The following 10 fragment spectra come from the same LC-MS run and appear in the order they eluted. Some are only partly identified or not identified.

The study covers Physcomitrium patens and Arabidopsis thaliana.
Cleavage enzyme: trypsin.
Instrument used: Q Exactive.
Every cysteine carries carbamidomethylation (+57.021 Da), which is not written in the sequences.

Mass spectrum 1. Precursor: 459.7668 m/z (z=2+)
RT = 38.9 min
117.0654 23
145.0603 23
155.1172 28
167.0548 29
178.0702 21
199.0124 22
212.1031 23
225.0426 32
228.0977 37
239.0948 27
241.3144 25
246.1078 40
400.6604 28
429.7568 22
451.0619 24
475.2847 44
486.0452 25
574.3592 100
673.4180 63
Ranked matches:
#1 SGTVVGTAVK | 90%
Mods: none | Mass error: +0.9 ppm | Matched intensity: 52% | Cleavages seen: 4 of 9 | Protein match: Uncharacterized protein (PHYPA_019951, A0A2K1JDS1)
Assignments:
a2: 117.07
b2: 145.06
b3-H2O: 228.10
b3: 246.11
y5: 475.28
y6: 574.36
y7: 673.42

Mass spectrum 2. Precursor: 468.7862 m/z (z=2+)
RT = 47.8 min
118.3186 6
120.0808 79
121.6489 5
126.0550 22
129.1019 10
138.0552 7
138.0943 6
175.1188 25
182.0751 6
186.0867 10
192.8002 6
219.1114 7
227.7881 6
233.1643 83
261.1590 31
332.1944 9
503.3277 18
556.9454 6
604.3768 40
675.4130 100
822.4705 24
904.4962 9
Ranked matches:
#1 LFATSLKR via the M+1 peak | 99%
Mods: none | Matched intensity: 76% | Cleavages seen: 4 of 7
Assignments:
imm. F: 120.08
y1: 175.12
internal FA: 219.11
a2: 233.16
b2: 261.16
b3: 332.19
y4: 503.33
y5: 604.38
y6: 675.41

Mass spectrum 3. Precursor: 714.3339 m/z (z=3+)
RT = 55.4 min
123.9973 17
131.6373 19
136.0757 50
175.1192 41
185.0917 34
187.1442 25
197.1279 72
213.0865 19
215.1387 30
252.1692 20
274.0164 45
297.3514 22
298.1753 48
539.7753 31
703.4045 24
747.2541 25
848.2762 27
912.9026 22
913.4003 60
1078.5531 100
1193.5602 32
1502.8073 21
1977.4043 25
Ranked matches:
#1 LTTPSDANM[+15.9949]DPDYAESLKR via the M+1 peak | 75%
#2 LTTP[+15.9949]SDANMDPDYAESLKR via the M+1 peak | 10%
#3 none of these | 15%
The fragments leave the site open.
Protein match: Peroxidase (LOC112295827, A0A2K1IYM6)
Assignments under the best match:
imm. Y: 136.08
y1: 175.12
internal PS: 185.09
a2: 187.14
b2-H2O: 197.13
internal DP: 213.09
b2: 215.14
y4 2+: 252.17
b3-H2O: 298.18
y9 2+: 539.78
y6: 703.40
y16 2+: 912.90
y16 2+ iso1: 913.40
y9: 1078.55
y10: 1193.56

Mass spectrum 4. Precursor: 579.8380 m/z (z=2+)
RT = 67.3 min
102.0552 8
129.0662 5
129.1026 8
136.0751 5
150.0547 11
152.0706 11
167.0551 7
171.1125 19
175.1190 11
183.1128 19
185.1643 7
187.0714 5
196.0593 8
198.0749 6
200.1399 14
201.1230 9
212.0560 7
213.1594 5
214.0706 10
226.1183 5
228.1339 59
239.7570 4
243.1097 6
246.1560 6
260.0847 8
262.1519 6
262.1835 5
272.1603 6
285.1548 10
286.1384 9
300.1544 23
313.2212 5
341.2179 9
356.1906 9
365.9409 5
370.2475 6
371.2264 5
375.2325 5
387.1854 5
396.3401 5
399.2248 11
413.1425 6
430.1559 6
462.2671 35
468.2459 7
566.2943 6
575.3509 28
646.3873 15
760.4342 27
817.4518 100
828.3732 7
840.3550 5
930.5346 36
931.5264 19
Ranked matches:
#1 AGVLGNAISISR via the M+1 peak | 99%
Mods: none | Matched intensity: 66% | Cleavages seen: 10 of 11
Assignments:
b2: 129.07
internal LG: 171.11
y1: 175.12
internal IS-H2O: 183.11
internal VL-CO: 185.16
a3: 200.14
internal IS: 201.12
internal VL: 213.16
b3: 228.13
internal GNA: 243.11
y2: 262.15
internal AIS: 272.16
internal LGN: 285.15
a4: 313.22
b4: 341.22
internal LGNA: 356.19
y3: 375.23
y4: 462.27
b7-NH3: 566.29
y5: 575.35
y6: 646.39
y7: 760.43
y8: 817.45
y9: 930.53

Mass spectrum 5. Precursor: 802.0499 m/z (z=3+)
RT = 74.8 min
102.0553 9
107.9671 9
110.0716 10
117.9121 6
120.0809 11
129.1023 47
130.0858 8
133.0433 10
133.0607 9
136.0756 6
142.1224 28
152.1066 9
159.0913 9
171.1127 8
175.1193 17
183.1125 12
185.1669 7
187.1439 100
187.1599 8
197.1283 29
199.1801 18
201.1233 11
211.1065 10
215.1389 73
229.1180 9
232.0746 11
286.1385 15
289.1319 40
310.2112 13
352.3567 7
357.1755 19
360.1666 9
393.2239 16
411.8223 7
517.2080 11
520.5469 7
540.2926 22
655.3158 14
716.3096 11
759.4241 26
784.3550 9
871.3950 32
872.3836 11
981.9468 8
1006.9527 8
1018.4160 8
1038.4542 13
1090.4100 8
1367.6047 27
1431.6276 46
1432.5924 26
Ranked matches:
#1 ITIN[+0.9840]GLACKPASSAM[+15.9949]SEDFAFR via the M+1 peak | 90%
Mods: deamidation on N4 and oxidation on M15 | Matched intensity: 62% | Cleavages seen: 10 of 21
Assignments:
imm. E: 102.06
imm. F: 120.08
imm. C(cam): 133.04
internal GL: 171.11
y1: 175.12
a2: 187.14
b2-H2O: 197.13
internal IN[+0.9840]-CO: 201.12
b2: 215.14
internal IN[+0.9840]: 229.12
internal AC: 232.07
internal IN[+0.9840]G: 286.14
internal CK: 289.13
b3-H2O: 310.21
internal N[+0.9840]GLA: 357.18
internal ACK: 360.17
y3: 393.22
y4: 540.29
y5: 655.32
y13 2+: 716.31
y6: 784.36
y7: 871.40
y8: 1018.42
y19 2+: 1038.45
y13: 1431.63

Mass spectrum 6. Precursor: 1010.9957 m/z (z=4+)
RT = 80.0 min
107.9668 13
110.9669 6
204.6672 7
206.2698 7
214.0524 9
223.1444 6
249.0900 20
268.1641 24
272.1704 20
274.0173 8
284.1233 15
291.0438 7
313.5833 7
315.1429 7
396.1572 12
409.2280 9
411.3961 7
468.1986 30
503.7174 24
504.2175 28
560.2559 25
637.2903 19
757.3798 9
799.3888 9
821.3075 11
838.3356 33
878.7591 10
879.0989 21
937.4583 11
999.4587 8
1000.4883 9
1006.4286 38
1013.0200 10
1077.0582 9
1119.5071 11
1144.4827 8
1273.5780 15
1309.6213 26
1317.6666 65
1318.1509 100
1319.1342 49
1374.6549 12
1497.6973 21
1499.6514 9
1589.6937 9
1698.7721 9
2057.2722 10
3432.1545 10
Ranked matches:
#1 TM[+15.9949]FVNDNPALATLPGEGAAQN[+0.9840]LVTVGPCAINQPHNHPR via the M+2 peak | 60%
#2 TM[+15.9949]FVNDNPALATLPGEGAAQNLVTVGPCAIN[+0.9840]QPHNHPR via the M+2 peak | 15%
#3 TM[+15.9949]FVNDNPALATLPGEGAAQNLVTVGPCAINQPHNHPR via the M+3 peak | 5%
#4 none of these | 20%
A deamidated peptide is hard to tell from a heavier isotope of the unmodified one.
Assignments under the best match:
b2: 249.09
internal LPG: 268.16
y2: 272.17
internal PGE: 284.12
b3: 396.16
y3: 409.23
y6: 757.38
b7-NH3: 821.31
b7: 838.34
y25 3+: 879.10
b9: 1006.43
y18 2+: 1013.02
b10: 1119.51
b12-H2O: 1273.58
y25-NH3 2+: 1309.62
y25 2+: 1318.15
y13: 1497.70

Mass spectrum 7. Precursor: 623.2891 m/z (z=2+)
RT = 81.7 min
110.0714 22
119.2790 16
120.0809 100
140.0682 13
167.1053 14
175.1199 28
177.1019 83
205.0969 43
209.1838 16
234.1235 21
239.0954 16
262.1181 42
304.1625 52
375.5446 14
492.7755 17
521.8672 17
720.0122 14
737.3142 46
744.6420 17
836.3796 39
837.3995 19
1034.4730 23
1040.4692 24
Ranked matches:
#1 GFGFVNFGDER via the M+1 peak | 99%
Mods: none | Matched intensity: 69% | Cleavages seen: 6 of 10
Assignments:
imm. F: 120.08
y1: 175.12
a2: 177.10
b2: 205.10
a3: 234.12
b3: 262.12
y2: 304.16
y6: 737.31
y7: 836.38
y9: 1040.47

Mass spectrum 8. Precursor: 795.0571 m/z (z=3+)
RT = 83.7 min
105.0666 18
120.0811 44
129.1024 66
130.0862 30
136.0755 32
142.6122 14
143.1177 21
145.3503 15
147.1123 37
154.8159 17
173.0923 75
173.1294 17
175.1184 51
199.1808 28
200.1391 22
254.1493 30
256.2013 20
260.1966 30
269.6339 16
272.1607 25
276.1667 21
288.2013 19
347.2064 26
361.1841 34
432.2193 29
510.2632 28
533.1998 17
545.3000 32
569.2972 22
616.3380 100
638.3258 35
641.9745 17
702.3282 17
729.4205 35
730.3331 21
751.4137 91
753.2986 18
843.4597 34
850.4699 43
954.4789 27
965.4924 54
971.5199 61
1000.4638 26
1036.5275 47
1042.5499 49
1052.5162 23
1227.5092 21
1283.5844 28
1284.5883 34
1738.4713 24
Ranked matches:
#1 TAVESVCPGVVSCADVLQYATR via the M+1 peak | 99%
Mods: only the fixed ones | Matched intensity: 41% | Cleavages seen: 13 of 21 | Protein match: Peroxidase (LOC112280862, A0A2K1KNF6)
Assignments:
imm. Y: 136.08
b2: 173.09
y1: 175.12
b3-H2O: 254.15
b3: 272.16
y2: 276.17
y3: 347.21
y4: 510.26
b6-H2O: 569.30
y5: 638.33
y6: 751.41
y7: 850.47
y8: 965.49
b10: 1000.46
y9: 1036.53
y11: 1283.58
y11 iso1: 1284.59

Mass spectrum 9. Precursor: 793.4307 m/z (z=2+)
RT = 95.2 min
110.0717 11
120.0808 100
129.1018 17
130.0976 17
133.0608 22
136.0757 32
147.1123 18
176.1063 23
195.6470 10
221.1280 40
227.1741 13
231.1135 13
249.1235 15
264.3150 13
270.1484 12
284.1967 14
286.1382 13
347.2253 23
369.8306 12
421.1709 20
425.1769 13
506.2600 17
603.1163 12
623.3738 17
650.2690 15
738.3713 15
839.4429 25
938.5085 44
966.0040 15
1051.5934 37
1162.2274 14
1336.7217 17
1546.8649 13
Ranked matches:
#1 FTDGLLVTDYISLK via the M+1 peak | 99%
Mods: none | Matched intensity: 66% | Cleavages seen: 8 of 13 | Protein match: Uncharacterized protein (LOC112285424, A0A7I4EJ62)
Assignments:
imm. F: 120.08
y1-H2O: 129.10
imm. Y: 136.08
y1: 147.11
a2: 221.13
internal LL: 227.17
b2-H2O: 231.11
b2: 249.12
internal GLL: 284.20
internal DGL: 286.14
y3: 347.23
b4: 421.17
y5: 623.37
y7: 839.44
y8: 938.51
y9: 1051.59
y12: 1336.72

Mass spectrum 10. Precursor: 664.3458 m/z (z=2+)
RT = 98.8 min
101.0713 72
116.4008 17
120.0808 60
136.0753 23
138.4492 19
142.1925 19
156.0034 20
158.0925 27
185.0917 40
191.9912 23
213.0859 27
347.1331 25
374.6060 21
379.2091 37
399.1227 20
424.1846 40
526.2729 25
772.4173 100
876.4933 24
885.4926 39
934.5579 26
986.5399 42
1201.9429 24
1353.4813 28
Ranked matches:
#1 DPQTIFVFGFR via the M+1 peak | 99%
Mods: none | Matched intensity: 64% | Cleavages seen: 6 of 10
Assignments:
imm. Q: 101.07
imm. F: 120.08
y1-NH3: 158.09
a2: 185.09
b2: 213.09
y3: 379.21
b4-H2O: 424.18
y4: 526.27
y6: 772.42
y7: 885.49
y8: 986.54